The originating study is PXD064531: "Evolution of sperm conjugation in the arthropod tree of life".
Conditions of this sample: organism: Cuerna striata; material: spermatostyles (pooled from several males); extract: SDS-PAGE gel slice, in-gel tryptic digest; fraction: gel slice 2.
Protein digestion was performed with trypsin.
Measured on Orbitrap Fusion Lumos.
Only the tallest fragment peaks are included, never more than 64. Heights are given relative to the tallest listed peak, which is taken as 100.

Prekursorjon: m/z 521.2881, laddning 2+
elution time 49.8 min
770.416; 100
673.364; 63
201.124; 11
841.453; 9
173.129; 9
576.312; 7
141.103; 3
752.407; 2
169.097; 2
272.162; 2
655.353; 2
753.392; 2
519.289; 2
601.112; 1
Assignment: SLAPPGSISGR (99%)
Molecular formula: C44H76N14O15
Theoretical neutral mass: 1040.5615 Da
Matched intensity: 99%
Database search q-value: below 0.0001
Neutral mass: 1040.562 Da
Residues the ladder does not order: S1-L2, S7-R11
Peak identities: y5 519.29, y6 576.31, y7 673.36, y8 770.42, y9 841.45, b2 201.12, b3 272.16, y7-H2O 655.35, y8-H2O 752.41, y8-NH3 753.39, a2 173.13, int. AP-CO 141.10, int. AP 169.10